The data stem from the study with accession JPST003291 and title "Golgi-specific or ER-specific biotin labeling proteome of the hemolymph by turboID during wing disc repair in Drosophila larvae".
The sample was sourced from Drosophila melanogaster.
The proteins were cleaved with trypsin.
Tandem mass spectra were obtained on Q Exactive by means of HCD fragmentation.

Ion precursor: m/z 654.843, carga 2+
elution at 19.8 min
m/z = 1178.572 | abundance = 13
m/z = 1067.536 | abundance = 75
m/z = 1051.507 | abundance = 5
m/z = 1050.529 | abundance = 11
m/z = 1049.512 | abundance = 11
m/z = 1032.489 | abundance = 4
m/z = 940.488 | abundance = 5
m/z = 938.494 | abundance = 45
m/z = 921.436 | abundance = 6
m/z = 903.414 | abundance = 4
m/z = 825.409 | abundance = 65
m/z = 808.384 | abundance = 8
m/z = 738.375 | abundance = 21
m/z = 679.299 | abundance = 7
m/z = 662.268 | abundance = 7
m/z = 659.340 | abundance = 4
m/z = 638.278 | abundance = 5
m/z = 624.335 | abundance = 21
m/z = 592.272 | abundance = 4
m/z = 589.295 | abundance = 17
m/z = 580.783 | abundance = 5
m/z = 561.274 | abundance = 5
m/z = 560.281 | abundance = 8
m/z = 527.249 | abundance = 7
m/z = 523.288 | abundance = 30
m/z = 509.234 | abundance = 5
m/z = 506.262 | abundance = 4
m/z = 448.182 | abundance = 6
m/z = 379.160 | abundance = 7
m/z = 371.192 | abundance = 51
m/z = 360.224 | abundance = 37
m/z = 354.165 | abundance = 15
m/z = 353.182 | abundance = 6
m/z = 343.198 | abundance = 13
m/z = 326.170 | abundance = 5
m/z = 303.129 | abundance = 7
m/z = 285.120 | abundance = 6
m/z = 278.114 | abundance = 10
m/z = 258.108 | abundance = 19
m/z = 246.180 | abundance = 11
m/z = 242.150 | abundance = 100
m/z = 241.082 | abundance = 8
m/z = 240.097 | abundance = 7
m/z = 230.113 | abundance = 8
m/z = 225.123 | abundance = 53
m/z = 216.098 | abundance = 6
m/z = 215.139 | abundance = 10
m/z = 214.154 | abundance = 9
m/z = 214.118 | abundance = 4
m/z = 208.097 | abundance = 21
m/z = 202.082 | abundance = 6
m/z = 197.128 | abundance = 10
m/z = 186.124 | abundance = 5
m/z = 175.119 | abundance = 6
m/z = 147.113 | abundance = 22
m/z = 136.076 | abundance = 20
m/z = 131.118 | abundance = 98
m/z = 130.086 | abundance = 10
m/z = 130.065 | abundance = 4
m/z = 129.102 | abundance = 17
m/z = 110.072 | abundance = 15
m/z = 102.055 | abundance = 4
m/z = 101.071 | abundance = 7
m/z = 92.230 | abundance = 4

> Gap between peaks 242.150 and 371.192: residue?
Observed 129.042, residue mass 129.043, matched to glutamate (E).

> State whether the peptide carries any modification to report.
No, there is none to report.

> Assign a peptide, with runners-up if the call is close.
LQELSNTYNVK, probability 0.99

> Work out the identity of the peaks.
- 242.150: b2
- 1067.536: y9
- 825.409: y7
- 225.123: b2-NH3
- 371.192: b3
- 938.494: y8
- 360.224: y3
- 523.288: y4
- 147.113: y1
- 624.335: y5
- 738.375: y6
- 136.076: Y immonium
- 258.108: int. QE
- 589.295: y10-H2O 2+
- 129.102: y1-H2O
- 354.165: b3-NH3
- 1178.572: y10-NH3
- 343.198: a3
- 246.180: y2
- 130.086: y1-NH3
- 278.114: int. YN
- 214.154: a2
- 808.384: y7-NH3
- 230.113: int. QE-CO
- 303.129: int. SNT
- 240.097: int. QE-H2O
- 379.160: int. NTY
- 101.071: Q immonium
- 202.082: int. SN
- 216.098: int. NT
- 353.182: b3-H2O
- 285.120: int. SNT-H2O
- 186.124: int. NV-CO
- 506.262: y4-NH3
- 102.055: E immonium
- 214.118: int. NV

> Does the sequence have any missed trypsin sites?
The peptide contains none.

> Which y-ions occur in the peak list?
y1, y2, y3, y4, y5, y6, y7, y8 and y9.

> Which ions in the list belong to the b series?
b2 and b3.

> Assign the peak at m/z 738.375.
The peak at m/z 738.375 belongs to y6, i.e. the last 6 residues (NTYNVK), charge 1+.